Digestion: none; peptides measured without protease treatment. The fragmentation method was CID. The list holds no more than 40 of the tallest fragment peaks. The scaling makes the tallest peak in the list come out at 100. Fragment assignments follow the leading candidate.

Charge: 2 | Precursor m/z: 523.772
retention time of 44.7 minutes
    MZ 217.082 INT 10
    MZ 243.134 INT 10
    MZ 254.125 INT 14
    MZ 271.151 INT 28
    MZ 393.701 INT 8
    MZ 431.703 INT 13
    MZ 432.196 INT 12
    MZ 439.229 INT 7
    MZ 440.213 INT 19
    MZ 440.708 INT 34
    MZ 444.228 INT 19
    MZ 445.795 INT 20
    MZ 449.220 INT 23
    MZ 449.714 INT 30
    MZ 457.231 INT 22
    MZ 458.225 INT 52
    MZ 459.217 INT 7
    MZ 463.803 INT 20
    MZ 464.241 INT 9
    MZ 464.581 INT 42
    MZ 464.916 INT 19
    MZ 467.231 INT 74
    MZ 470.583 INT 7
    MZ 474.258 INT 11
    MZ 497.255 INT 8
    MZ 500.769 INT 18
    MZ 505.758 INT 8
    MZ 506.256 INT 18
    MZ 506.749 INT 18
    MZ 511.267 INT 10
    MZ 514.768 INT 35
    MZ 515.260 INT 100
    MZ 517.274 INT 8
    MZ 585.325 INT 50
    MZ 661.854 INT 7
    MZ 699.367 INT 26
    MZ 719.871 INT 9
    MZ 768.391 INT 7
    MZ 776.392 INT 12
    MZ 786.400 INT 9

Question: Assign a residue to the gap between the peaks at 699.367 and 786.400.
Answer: The spacing comes out at 87.033. That corresponds to serine (S), residue mass 87.032.

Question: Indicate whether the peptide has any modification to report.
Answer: No modification to report.

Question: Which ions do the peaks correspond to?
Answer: 776.392 -> y6+, 271.151 -> b2+, 457.231 -> b3+, 585.325 -> b4+, 699.367 -> b5+, 786.400 -> b6+, 393.701 -> b6++, 458.225 -> b7++, 243.134 -> y2-H2O+, 254.125 -> b2-NH3+, 768.391 -> b6-H2O+, 449.220 -> b7-H2O++, 449.714 -> b7-NH3++, 514.768 -> precursor-H2O++, 515.260 -> precursor-NH3++, 217.082 -> internal SE, 459.217 -> internal KNSE

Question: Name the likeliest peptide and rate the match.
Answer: NRWKNSEL [confident]

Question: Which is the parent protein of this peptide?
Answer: Lipopolysaccharide-responsive and beige-like anchor protein (LRBA, P50851), residues 309 to 316.

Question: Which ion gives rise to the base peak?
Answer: Identity of m/z 515.260: precursor-NH3++ - the whole peptide after loss of ammonia.